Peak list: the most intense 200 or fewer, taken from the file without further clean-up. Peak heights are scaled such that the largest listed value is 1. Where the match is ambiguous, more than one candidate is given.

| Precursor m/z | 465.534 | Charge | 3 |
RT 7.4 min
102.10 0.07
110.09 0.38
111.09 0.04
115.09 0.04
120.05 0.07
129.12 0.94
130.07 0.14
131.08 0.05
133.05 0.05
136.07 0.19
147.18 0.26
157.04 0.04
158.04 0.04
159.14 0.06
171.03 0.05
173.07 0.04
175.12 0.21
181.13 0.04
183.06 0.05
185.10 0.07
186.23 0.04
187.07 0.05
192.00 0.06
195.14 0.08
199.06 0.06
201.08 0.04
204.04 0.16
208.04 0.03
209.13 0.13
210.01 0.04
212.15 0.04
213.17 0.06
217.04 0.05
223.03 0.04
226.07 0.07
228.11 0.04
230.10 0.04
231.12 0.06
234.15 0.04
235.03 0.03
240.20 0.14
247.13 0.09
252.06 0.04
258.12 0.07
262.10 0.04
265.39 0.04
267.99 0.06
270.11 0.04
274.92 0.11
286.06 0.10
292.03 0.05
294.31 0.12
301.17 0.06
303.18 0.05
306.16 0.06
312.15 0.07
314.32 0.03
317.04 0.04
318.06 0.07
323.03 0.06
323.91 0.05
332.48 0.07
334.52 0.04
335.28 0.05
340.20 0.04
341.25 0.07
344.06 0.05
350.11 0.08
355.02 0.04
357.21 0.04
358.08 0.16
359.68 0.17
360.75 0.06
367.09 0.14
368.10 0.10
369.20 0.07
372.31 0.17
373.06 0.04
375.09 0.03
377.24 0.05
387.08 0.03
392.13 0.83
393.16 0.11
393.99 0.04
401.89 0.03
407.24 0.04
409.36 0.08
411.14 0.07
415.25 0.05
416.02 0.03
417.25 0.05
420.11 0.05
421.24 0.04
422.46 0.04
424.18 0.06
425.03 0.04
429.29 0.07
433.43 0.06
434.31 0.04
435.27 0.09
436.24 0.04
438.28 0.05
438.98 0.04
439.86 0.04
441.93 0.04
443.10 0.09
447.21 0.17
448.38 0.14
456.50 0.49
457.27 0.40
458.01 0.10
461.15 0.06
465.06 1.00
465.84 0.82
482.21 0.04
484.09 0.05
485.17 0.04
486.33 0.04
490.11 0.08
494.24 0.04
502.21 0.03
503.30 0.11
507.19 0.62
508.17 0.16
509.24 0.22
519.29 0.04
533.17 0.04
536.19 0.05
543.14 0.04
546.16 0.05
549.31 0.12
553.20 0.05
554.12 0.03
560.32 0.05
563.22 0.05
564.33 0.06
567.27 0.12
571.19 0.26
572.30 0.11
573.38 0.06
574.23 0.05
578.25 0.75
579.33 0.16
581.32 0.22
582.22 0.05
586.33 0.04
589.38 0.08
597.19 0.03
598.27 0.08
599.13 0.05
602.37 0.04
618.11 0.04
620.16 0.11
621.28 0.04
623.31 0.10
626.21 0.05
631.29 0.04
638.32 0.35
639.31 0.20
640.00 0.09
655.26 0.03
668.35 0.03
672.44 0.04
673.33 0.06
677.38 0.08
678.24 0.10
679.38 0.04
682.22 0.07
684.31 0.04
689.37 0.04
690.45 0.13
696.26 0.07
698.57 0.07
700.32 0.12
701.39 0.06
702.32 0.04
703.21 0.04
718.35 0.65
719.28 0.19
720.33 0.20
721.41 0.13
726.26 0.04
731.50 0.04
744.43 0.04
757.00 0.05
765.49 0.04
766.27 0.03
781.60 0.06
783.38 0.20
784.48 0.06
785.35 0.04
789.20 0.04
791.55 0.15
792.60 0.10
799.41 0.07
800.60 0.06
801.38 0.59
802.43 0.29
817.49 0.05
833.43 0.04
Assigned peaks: 175.12 [y1] | 258.12 [b2] | 359.68 [b6++] | 392.13 [y3] | 393.16 [y3 M+1] | 409.36 [b7++] | 447.21 [y8++] | 507.19 [y4] | 508.17 [y4 M+1] | 578.25 [y5] | 579.33 [y5 M+1] | 677.38 [y6] | 700.32 [b6-H2O] | 701.39 [b6-H2O M+1] | 718.35 [b6] | 719.28 [b6 M+1]
Candidate peptides:
- EKEDTDVADGC[Carbamidomethyl]R (99%)
Mods: carbamidomethylation on C11; Molecular formula: C53H87N17O25S; Explained intensity: 21%; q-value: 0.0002; Source protein: Protein AHNAK2 (AHNAK2, Q8IVF2); Taxon: Homo sapiens; Neutral mass: 1393.580 Da; Order taken from the database: E1-K2, E3-D4, T5-D6, G10-C11

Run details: Sample origin: Homo sapiens. The protein sample was treated with trypsin for digestion. Instrument: Orbitrap Eclipse; fragmentation: HCD. Fragments were measured at unit resolution, so match them within 0.5 m/z.